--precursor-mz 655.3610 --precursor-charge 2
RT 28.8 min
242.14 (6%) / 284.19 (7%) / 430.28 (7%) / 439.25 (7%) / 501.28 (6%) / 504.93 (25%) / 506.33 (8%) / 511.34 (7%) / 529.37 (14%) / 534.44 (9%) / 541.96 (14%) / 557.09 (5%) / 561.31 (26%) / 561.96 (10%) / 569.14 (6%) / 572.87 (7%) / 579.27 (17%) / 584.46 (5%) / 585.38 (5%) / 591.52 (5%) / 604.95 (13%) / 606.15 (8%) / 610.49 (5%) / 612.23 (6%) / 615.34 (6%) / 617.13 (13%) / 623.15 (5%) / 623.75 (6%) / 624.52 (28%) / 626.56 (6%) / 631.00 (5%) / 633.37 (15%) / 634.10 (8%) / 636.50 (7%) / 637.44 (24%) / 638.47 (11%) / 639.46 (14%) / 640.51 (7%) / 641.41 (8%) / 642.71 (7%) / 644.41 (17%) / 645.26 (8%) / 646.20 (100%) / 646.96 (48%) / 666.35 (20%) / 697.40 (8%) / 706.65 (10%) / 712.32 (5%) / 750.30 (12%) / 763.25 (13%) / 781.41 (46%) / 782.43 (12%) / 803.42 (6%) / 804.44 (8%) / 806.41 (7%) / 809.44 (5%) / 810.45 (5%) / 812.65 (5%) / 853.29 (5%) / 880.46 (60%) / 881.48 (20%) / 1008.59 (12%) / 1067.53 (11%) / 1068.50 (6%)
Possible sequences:
* TSLKVDNLTYR 99%
Chemical formula: C57H96N16O19 | Calculated monoisotopic mass: 1308.7038 Da | Mass error: +2.8 ppm | Cleavages seen: 7 of 10 | From protein: Serine/arginine-rich splicing factor 2 (SRSF2, Q01130) | Position in protein: 14-24 | Species: Homo sapiens | Specificity: one end was not made by the enzyme
Ion assignments:
242.14 (6%) none / 284.19 (7%) b3-H2O / 430.28 (7%) b4 / 439.25 (7%) y3 / 501.28 (6%) none / 504.93 (25%) y8++ / 506.33 (8%) none / 511.34 (7%) b5-H2O / 529.37 (14%) b5 / 534.44 (9%) none / 541.96 (14%) none / 557.09 (5%) none / 561.31 (26%) y9++ / 561.96 (10%) none / 569.14 (6%) none / 572.87 (7%) none / 579.27 (17%) none / 584.46 (5%) none / 585.38 (5%) none / 591.52 (5%) none / 604.95 (13%) y10++ / 606.15 (8%) none / 610.49 (5%) none / 612.23 (6%) none / 615.34 (6%) none / 617.13 (13%) none / 623.15 (5%) none / 623.75 (6%) none / 624.52 (28%) none / 626.56 (6%) none / 631.00 (5%) none / 633.37 (15%) none / 634.10 (8%) none / 636.50 (7%) none / 637.44 (24%) none / 638.47 (11%) none / 639.46 (14%) none / 640.51 (7%) none / 641.41 (8%) none / 642.71 (7%) none / 644.41 (17%) b6 / 645.26 (8%) b6 isotope / 646.20 (100%) p-H2O++ / 646.96 (48%) none / 666.35 (20%) y5 / 697.40 (8%) none / 706.65 (10%) none / 712.32 (5%) none / 750.30 (12%) none / 763.25 (13%) none / 781.41 (46%) y6 / 782.43 (12%) y6 isotope / 803.42 (6%) none / 804.44 (8%) none / 806.41 (7%) none / 809.44 (5%) none / 810.45 (5%) none / 812.65 (5%) none / 853.29 (5%) none / 880.46 (60%) y7 / 881.48 (20%) y7 isotope / 1008.59 (12%) y8 / 1067.53 (11%) none / 1068.50 (6%) none

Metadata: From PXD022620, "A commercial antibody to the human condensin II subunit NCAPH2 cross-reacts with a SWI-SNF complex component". The sample was sourced from Homo sapiens. Conditions of this sample: extract: on-bead tryptic digest of immunoprecipitate; method: Orbitrap Fusion Lumos, 50 cm C18 column. Digested with trypsin. Spectra were acquired by CID fragmentation. Fragment masses are of low resolution, good to about 0.5 m/z.